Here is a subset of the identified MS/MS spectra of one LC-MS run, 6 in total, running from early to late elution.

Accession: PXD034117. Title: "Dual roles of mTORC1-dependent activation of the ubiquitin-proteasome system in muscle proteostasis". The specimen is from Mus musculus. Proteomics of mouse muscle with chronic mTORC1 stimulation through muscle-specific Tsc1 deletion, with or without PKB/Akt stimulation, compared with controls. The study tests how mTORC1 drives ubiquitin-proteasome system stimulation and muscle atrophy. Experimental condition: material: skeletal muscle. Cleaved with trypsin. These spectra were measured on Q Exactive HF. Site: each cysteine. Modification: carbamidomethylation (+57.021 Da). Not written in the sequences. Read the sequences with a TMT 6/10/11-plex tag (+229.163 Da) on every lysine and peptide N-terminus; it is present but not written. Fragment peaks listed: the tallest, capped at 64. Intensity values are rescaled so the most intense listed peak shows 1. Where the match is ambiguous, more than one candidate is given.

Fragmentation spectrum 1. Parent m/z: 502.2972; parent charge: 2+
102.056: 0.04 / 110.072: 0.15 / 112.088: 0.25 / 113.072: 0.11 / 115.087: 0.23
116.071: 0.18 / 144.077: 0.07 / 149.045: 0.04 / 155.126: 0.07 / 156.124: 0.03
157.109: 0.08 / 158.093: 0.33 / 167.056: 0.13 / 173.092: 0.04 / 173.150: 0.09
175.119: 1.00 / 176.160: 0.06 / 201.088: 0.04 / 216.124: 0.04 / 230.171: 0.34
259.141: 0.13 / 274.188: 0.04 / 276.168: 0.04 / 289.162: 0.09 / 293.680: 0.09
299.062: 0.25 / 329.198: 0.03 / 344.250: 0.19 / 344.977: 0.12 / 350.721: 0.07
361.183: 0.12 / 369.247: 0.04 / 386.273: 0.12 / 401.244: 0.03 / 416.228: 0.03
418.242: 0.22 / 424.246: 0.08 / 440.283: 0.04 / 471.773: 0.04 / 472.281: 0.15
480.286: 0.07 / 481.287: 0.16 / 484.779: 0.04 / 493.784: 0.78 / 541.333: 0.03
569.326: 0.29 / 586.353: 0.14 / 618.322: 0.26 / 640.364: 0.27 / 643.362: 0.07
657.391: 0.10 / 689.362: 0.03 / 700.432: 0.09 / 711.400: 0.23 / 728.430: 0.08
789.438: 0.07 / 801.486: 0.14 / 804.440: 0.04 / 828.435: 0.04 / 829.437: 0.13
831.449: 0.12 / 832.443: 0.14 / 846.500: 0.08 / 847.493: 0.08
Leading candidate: RAEAATR (95%)
Explained peaks:
102.056: 0.04 [immonium E] / 110.072: 0.15 [?] / 112.088: 0.25 [immonium R-NH3] / 113.072: 0.11 [?] / 115.087: 0.23 [?]
116.071: 0.18 [?] / 144.077: 0.07 [?] / 149.045: 0.04 [?] / 155.126: 0.07 [?] / 156.124: 0.03 [?]
157.109: 0.08 [y1-H2O] / 158.093: 0.33 [y1-NH3] / 167.056: 0.13 [?] / 173.092: 0.04 [AT internal] / 173.150: 0.09 [?]
175.119: 1.00 [y1] / 176.160: 0.06 [?] / 201.088: 0.04 [AE internal] / 216.124: 0.04 [?] / 230.171: 0.34 [cleaved tag]
259.141: 0.13 [y2-NH3] / 274.188: 0.04 [?] / 276.168: 0.04 [y2] / 289.162: 0.09 [?] / 293.680: 0.09 [?]
299.062: 0.25 [?] / 329.198: 0.03 [b4 2+] / 344.250: 0.19 [?] / 344.977: 0.12 [?] / 350.721: 0.07 [?]
361.183: 0.12 [?] / 369.247: 0.04 [?] / 386.273: 0.12 [b1] / 401.244: 0.03 [?] / 416.228: 0.03 [?]
418.242: 0.22 [y4] / 424.246: 0.08 [?] / 440.283: 0.04 [b2-NH3] / 471.773: 0.04 [?] / 472.281: 0.15 [?]
480.286: 0.07 [?] / 481.287: 0.16 [?] / 484.779: 0.04 [?] / 493.784: 0.78 [prec-NH3 2+] / 541.333: 0.03 [?]
569.326: 0.29 [b3-NH3] / 586.353: 0.14 [b3] / 618.322: 0.26 [y6] / 640.364: 0.27 [b4-NH3] / 643.362: 0.07 [?]
657.391: 0.10 [b4] / 689.362: 0.03 [?] / 700.432: 0.09 [a5] / 711.400: 0.23 [b5-NH3] / 728.430: 0.08 [b5]
789.438: 0.07 [?] / 801.486: 0.14 [?] / 804.440: 0.04 [?] / 828.435: 0.04 [?] / 829.437: 0.13 [?]
831.449: 0.12 [?] / 832.443: 0.14 [?] / 846.500: 0.08 [?] / 847.493: 0.08 [?]

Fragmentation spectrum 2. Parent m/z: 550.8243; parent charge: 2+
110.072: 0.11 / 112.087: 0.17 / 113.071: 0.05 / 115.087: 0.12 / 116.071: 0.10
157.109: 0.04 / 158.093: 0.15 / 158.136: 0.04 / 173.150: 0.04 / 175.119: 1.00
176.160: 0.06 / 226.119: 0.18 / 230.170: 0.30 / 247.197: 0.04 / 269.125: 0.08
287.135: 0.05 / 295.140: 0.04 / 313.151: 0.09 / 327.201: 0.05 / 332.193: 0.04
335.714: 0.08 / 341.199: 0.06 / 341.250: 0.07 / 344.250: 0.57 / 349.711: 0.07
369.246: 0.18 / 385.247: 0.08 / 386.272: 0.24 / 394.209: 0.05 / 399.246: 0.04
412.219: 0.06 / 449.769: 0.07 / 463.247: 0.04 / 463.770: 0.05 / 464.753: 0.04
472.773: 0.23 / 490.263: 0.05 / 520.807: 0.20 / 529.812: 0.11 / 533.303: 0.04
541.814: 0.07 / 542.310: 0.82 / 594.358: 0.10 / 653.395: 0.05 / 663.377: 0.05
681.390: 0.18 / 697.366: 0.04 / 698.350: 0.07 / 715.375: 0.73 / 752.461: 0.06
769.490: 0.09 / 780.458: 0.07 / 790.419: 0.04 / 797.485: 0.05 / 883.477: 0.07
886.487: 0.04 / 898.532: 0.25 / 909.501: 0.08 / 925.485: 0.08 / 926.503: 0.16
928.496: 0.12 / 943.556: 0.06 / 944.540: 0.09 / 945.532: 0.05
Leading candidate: RPQSVER (99%)
Explained peaks:
110.072: 0.11 [?] / 112.087: 0.17 [immonium R-NH3] / 113.071: 0.05 [?] / 115.087: 0.12 [?] / 116.071: 0.10 [?]
157.109: 0.04 [y1-H2O] / 158.093: 0.15 [y1-NH3] / 158.136: 0.04 [?] / 173.150: 0.04 [?] / 175.119: 1.00 [y1]
176.160: 0.06 [?] / 226.119: 0.18 [PQ internal] / 230.170: 0.30 [cleaved tag] / 247.197: 0.04 [?] / 269.125: 0.08 [?]
287.135: 0.05 [y2-NH3] / 295.140: 0.04 [PQS-H2O internal] / 313.151: 0.09 [PQS internal] / 327.201: 0.05 [?] / 332.193: 0.04 [?]
335.714: 0.08 [?] / 341.199: 0.06 [b4-NH3 2+] / 341.250: 0.07 [?] / 344.250: 0.57 [?] / 349.711: 0.07 [b4 2+]
369.246: 0.18 [?] / 385.247: 0.08 [?] / 386.272: 0.24 [b1] / 394.209: 0.05 [?] / 399.246: 0.04 [b5 2+]
412.219: 0.06 [PQSV internal] / 449.769: 0.07 [?] / 463.247: 0.04 [?] / 463.770: 0.05 [b6 2+] / 464.753: 0.04 [?]
472.773: 0.23 [?] / 490.263: 0.05 [y4] / 520.807: 0.20 [?] / 529.812: 0.11 [?] / 533.303: 0.04 [?]
541.814: 0.07 [prec-H2O 2+] / 542.310: 0.82 [prec-NH3 2+] / 594.358: 0.10 [b3-NH3] / 653.395: 0.05 [?] / 663.377: 0.05 [?]
681.390: 0.18 [b4-NH3] / 697.366: 0.04 [y6-H2O] / 698.350: 0.07 [y6-NH3] / 715.375: 0.73 [y6] / 752.461: 0.06 [?]
769.490: 0.09 [a5] / 780.458: 0.07 [b5-NH3] / 790.419: 0.04 [?] / 797.485: 0.05 [b5] / 883.477: 0.07 [?]
886.487: 0.04 [?] / 898.532: 0.25 [?] / 909.501: 0.08 [b6-NH3] / 925.485: 0.08 [?] / 926.503: 0.16 [?]
928.496: 0.12 [?] / 943.556: 0.06 [?] / 944.540: 0.09 [?] / 945.532: 0.05 [?]

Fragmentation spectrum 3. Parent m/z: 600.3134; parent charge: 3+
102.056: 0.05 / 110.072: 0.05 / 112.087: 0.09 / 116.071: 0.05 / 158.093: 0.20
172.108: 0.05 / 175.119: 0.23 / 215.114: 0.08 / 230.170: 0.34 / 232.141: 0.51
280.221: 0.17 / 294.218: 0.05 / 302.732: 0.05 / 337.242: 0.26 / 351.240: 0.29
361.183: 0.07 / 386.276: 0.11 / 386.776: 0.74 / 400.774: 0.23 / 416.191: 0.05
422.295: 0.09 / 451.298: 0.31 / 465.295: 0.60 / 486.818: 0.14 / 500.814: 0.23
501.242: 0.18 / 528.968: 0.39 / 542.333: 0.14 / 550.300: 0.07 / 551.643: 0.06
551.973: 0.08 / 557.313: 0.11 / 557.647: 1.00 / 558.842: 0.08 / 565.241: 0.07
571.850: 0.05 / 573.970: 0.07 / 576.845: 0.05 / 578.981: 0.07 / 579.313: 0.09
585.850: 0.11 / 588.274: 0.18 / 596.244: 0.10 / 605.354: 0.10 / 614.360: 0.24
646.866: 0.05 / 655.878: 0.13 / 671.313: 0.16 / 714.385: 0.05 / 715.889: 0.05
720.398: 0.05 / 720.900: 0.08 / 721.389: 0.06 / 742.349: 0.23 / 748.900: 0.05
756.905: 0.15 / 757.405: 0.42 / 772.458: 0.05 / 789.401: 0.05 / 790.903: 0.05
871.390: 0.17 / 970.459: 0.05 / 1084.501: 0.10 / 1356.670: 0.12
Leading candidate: KNVEAM[+15.9949]SGM[+15.9949]EGR (99%)
Explained peaks:
102.056: 0.05 [immonium E] / 110.072: 0.05 [?] / 112.087: 0.09 [immonium R-NH3] / 116.071: 0.05 [?] / 158.093: 0.20 [y1-NH3]
172.108: 0.05 [?] / 175.119: 0.23 [y1] / 215.114: 0.08 [y2-NH3] / 230.170: 0.34 [cleaved tag] / 232.141: 0.51 [y2]
280.221: 0.17 [?] / 294.218: 0.05 [b1 2+] / 302.732: 0.05 [?] / 337.242: 0.26 [?] / 351.240: 0.29 [b2 2+]
361.183: 0.07 [y3] / 386.276: 0.11 [?] / 386.776: 0.74 [?] / 400.774: 0.23 [b3 2+] / 416.191: 0.05 [?]
422.295: 0.09 [?] / 451.298: 0.31 [?] / 465.295: 0.60 [b4 2+] / 486.818: 0.14 [?] / 500.814: 0.23 [b5 2+]
501.242: 0.18 [y5-CH4SO] / 528.968: 0.39 [?] / 542.333: 0.14 [?] / 550.300: 0.07 [?] / 551.643: 0.06 [?]
551.973: 0.08 [?] / 557.313: 0.11 [?] / 557.647: 1.00 [?] / 558.842: 0.08 [?] / 565.241: 0.07 [y5]
571.850: 0.05 [?] / 573.970: 0.07 [?] / 576.845: 0.05 [?] / 578.981: 0.07 [prec-CH4SO 3+] / 579.313: 0.09 [prec-CH4SO 3+ isotope]
585.850: 0.11 [?] / 588.274: 0.18 [y6-CH4SO] / 596.244: 0.10 [?] / 605.354: 0.10 [?] / 614.360: 0.24 [?]
646.866: 0.05 [?] / 655.878: 0.13 [?] / 671.313: 0.16 [?] / 714.385: 0.05 [?] / 715.889: 0.05 [?]
720.398: 0.05 [?] / 720.900: 0.08 [?] / 721.389: 0.06 [?] / 742.349: 0.23 [?] / 748.900: 0.05 [?]
756.905: 0.15 [?] / 757.405: 0.42 [?] / 772.458: 0.05 [?] / 789.401: 0.05 [?] / 790.903: 0.05 [?]
871.390: 0.17 [?] / 970.459: 0.05 [?] / 1084.501: 0.10 [?] / 1356.670: 0.12 [?]

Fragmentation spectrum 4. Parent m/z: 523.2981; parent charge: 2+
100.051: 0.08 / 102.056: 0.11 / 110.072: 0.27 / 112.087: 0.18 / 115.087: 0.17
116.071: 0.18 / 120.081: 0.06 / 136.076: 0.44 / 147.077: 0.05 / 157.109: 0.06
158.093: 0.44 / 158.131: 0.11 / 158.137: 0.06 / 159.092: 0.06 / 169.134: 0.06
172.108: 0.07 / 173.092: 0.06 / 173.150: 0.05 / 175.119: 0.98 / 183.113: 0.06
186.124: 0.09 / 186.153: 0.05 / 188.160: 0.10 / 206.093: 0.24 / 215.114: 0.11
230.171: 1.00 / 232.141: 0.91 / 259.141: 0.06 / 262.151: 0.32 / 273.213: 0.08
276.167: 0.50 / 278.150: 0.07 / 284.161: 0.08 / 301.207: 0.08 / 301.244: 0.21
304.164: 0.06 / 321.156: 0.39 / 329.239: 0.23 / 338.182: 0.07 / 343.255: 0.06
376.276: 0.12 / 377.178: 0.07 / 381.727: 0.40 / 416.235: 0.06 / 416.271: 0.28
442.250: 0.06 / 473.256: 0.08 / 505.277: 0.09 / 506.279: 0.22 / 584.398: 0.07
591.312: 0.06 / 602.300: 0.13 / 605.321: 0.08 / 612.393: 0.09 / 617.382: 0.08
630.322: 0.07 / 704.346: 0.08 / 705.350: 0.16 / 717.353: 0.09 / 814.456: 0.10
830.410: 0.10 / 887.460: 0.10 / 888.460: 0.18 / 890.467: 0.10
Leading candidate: VSPVSDGR (95%)
Explained peaks:
100.051: 0.08 [?] / 102.056: 0.11 [?] / 110.072: 0.27 [?] / 112.087: 0.18 [immonium R-NH3] / 115.087: 0.17 [?]
116.071: 0.18 [?] / 120.081: 0.06 [?] / 136.076: 0.44 [?] / 147.077: 0.05 [?] / 157.109: 0.06 [y1-H2O]
158.093: 0.44 [y1-NH3] / 158.131: 0.11 [?] / 158.137: 0.06 [?] / 159.092: 0.06 [?] / 169.134: 0.06 [?]
172.108: 0.07 [?] / 173.092: 0.06 [?] / 173.150: 0.05 [?] / 175.119: 0.98 [y1] / 183.113: 0.06 [?]
186.124: 0.09 [?] / 186.153: 0.05 [?] / 188.160: 0.10 [?] / 206.093: 0.24 [?] / 215.114: 0.11 [y2-NH3]
230.171: 1.00 [cleaved tag] / 232.141: 0.91 [y2] / 259.141: 0.06 [?] / 262.151: 0.32 [?] / 273.213: 0.08 [?]
276.167: 0.50 [?] / 278.150: 0.07 [?] / 284.161: 0.08 [SPV internal] / 301.207: 0.08 [?] / 301.244: 0.21 [a1]
304.164: 0.06 [?] / 321.156: 0.39 [?] / 329.239: 0.23 [b1] / 338.182: 0.07 [?] / 343.255: 0.06 [?]
376.276: 0.12 [?] / 377.178: 0.07 [?] / 381.727: 0.40 [?] / 416.235: 0.06 [?] / 416.271: 0.28 [b2]
442.250: 0.06 [?] / 473.256: 0.08 [?] / 505.277: 0.09 [?] / 506.279: 0.22 [?] / 584.398: 0.07 [a4]
591.312: 0.06 [?] / 602.300: 0.13 [?] / 605.321: 0.08 [?] / 612.393: 0.09 [b4] / 617.382: 0.08 [?]
630.322: 0.07 [y6] / 704.346: 0.08 [?] / 705.350: 0.16 [?] / 717.353: 0.09 [y7] / 814.456: 0.10 [b6]
830.410: 0.10 [?] / 887.460: 0.10 [?] / 888.460: 0.18 [?] / 890.467: 0.10 [?]

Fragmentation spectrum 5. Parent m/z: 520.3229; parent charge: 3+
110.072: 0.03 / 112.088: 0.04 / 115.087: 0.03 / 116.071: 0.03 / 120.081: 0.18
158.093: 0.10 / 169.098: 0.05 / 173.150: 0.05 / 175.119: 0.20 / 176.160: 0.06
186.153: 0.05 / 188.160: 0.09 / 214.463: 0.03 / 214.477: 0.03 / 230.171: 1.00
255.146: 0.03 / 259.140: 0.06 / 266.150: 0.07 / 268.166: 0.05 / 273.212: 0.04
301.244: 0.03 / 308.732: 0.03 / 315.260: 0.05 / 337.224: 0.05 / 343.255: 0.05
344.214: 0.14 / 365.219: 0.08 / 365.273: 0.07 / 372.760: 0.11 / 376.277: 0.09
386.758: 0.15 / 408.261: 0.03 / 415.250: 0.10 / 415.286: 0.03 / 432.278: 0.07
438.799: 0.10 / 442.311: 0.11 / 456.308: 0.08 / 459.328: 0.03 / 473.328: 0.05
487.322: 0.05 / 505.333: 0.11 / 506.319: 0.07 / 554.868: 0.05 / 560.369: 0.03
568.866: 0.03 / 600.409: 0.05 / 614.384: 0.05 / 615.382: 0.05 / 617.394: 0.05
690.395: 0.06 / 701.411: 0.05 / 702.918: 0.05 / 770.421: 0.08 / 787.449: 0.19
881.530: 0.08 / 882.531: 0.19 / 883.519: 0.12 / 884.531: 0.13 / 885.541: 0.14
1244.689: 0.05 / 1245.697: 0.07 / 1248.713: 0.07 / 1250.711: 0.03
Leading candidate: NAKPPAVFTR (99%)
Explained peaks:
110.072: 0.03 [?] / 112.088: 0.04 [immonium R-NH3] / 115.087: 0.03 [?] / 116.071: 0.03 [?] / 120.081: 0.18 [immonium F]
158.093: 0.10 [y1-NH3] / 169.098: 0.05 [?] / 173.150: 0.05 [?] / 175.119: 0.20 [y1] / 176.160: 0.06 [?]
186.153: 0.05 [?] / 188.160: 0.09 [?] / 214.463: 0.03 [?] / 214.477: 0.03 [?] / 230.171: 1.00 [cleaved tag]
255.146: 0.03 [?] / 259.140: 0.06 [y2-NH3] / 266.150: 0.07 [PPA internal] / 268.166: 0.05 [PAV internal] / 273.212: 0.04 [?]
301.244: 0.03 [?] / 308.732: 0.03 [?] / 315.260: 0.05 [?] / 337.224: 0.05 [?] / 343.255: 0.05 [?]
344.214: 0.14 [b1] / 365.219: 0.08 [PPAV internal] / 365.273: 0.07 [?] / 372.760: 0.11 [?] / 376.277: 0.09 [?]
386.758: 0.15 [b3 2+] / 408.261: 0.03 [?] / 415.250: 0.10 [b2] / 415.286: 0.03 [?] / 432.278: 0.07 [?]
438.799: 0.10 [?] / 442.311: 0.11 [?] / 456.308: 0.08 [?] / 459.328: 0.03 [?] / 473.328: 0.05 [?]
487.322: 0.05 [?] / 505.333: 0.11 [?] / 506.319: 0.07 [?] / 554.868: 0.05 [?] / 560.369: 0.03 [?]
568.866: 0.03 [b7 2+] / 600.409: 0.05 [?] / 614.384: 0.05 [?] / 615.382: 0.05 [?] / 617.394: 0.05 [?]
690.395: 0.06 [y6] / 701.411: 0.05 [?] / 702.918: 0.05 [?] / 770.421: 0.08 [y7-NH3] / 787.449: 0.19 [y7]
881.530: 0.08 [?] / 882.531: 0.19 [?] / 883.519: 0.12 [?] / 884.531: 0.13 [?] / 885.541: 0.14 [?]
1244.689: 0.05 [?] / 1245.697: 0.07 [?] / 1248.713: 0.07 [?] / 1250.711: 0.03 [?]

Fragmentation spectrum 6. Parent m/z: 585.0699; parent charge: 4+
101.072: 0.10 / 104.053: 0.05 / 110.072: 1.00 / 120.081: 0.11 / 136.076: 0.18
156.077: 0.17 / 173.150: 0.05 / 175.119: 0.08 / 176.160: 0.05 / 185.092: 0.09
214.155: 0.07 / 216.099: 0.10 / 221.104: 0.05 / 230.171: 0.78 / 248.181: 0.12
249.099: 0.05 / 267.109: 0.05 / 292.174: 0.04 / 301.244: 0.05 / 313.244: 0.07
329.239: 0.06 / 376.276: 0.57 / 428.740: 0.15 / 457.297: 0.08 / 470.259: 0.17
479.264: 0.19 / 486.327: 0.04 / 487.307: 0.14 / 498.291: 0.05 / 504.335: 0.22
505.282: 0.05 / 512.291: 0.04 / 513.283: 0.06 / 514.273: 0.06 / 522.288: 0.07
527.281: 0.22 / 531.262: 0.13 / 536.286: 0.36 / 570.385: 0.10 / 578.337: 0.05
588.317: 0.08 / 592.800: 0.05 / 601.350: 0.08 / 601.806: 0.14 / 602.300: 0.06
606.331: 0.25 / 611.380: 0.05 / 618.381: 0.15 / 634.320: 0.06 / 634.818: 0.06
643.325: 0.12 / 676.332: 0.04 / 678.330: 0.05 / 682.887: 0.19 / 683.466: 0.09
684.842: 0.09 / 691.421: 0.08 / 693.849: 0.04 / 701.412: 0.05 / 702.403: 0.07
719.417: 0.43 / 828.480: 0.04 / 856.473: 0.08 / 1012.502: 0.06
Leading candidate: STSTLHTNMTTLTTNQK (99%)
Explained peaks:
101.072: 0.10 [immonium Q] / 104.053: 0.05 [immonium M] / 110.072: 1.00 [immonium H] / 120.081: 0.11 [?] / 136.076: 0.18 [?]
156.077: 0.17 [?] / 173.150: 0.05 [?] / 175.119: 0.08 [?] / 176.160: 0.05 [?] / 185.092: 0.09 [?]
214.155: 0.07 [?] / 216.099: 0.10 [TN internal] / 221.104: 0.05 [?] / 230.171: 0.78 [cleaved tag] / 248.181: 0.12 [?]
249.099: 0.05 [?] / 267.109: 0.05 [?] / 292.174: 0.04 [?] / 301.244: 0.05 [?] / 313.244: 0.07 [?]
329.239: 0.06 [?] / 376.276: 0.57 [y1] / 428.740: 0.15 [b6 2+] / 457.297: 0.08 [?] / 470.259: 0.17 [b7-H2O 2+]
479.264: 0.19 [b7 2+] / 486.327: 0.04 [y2-H2O] / 487.307: 0.14 [y2-NH3] / 498.291: 0.05 [?] / 504.335: 0.22 [y2]
505.282: 0.05 [b3] / 512.291: 0.04 [?] / 513.283: 0.06 [?] / 514.273: 0.06 [?] / 522.288: 0.07 [?]
527.281: 0.22 [b8-H2O 2+] / 531.262: 0.13 [?] / 536.286: 0.36 [b8 2+] / 570.385: 0.10 [?] / 578.337: 0.05 [a4]
588.317: 0.08 [b4-H2O] / 592.800: 0.05 [b9-H2O 2+] / 601.350: 0.08 [y3-NH3] / 601.806: 0.14 [b9 2+] / 602.300: 0.06 [?]
606.331: 0.25 [b4] / 611.380: 0.05 [?] / 618.381: 0.15 [y3] / 634.320: 0.06 [?] / 634.818: 0.06 [?]
643.325: 0.12 [b10-H2O 2+] / 676.332: 0.04 [?] / 678.330: 0.05 [?] / 682.887: 0.19 [?] / 683.466: 0.09 [?]
684.842: 0.09 [?] / 691.421: 0.08 [a5] / 693.849: 0.04 [b11-H2O 2+] / 701.412: 0.05 [y4-H2O] / 702.403: 0.07 [y4-NH3]
719.417: 0.43 [b5] / 828.480: 0.04 [a6] / 856.473: 0.08 [b6] / 1012.502: 0.06 [?]